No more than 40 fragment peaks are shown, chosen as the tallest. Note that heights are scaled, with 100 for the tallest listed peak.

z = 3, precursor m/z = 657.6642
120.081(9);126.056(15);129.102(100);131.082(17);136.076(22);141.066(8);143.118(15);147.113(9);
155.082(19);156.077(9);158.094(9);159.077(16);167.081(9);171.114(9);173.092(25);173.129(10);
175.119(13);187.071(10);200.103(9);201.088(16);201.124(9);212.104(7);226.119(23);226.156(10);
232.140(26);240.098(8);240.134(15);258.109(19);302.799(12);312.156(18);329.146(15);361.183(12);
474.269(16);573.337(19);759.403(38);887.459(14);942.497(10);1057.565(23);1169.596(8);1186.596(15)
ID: AEQADAAKEGLQGEVIEGR - 99%
Chemical formula: C81H135N25O32 | Bonds covered: 11 of 18 | Cleavage: one end was not made by the enzyme | Order not shown by the fragments: A1-E2, A4-K8, G10-L11, G13-E14
Assignments:
ion	m/z
y1	175.119
y2	232.140
y3	361.183
y4	474.269
y5	573.337
y7	759.403
y8	887.459
y10	1057.565
y11	1186.596
b2	201.088
b3	329.146
y1-17	158.094
y11-17	1169.596
a2	173.092
int. ADA	258.109

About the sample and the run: Proteolysis was carried out with trypsin. MS used: Q Exactive HF.